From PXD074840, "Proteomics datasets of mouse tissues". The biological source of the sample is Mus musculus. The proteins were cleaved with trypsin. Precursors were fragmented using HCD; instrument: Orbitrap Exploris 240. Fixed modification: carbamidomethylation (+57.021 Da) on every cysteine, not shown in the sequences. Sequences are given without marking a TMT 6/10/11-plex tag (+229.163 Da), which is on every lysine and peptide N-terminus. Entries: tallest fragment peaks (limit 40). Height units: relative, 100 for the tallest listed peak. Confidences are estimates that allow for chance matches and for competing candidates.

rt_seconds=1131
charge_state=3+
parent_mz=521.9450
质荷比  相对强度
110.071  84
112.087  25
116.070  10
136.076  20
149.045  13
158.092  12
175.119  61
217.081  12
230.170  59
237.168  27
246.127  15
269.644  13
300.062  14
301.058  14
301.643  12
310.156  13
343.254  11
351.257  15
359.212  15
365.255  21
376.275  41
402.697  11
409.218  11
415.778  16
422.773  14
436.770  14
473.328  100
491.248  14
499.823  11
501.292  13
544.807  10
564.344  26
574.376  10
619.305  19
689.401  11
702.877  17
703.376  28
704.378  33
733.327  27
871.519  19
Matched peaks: 230.17 -> tag ion | 237.17 -> y2++ | 376.28 -> y1 | 473.33 -> y2 | 491.25 -> b2 | 574.38 -> y3 | 619.31 -> b3 | 689.40 -> y4
Candidates:
* M(+15.99)NQQGADTPK (confident, 99%)
Modifications: oxidation on M1
Molecular formula: C59[13C]8H112N16[15N]2O22S
Precursor mass error: +0.2 ppm
Matched intensity: 31%
Bond coverage: 6 of 9
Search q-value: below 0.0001
Organism: Mus musculus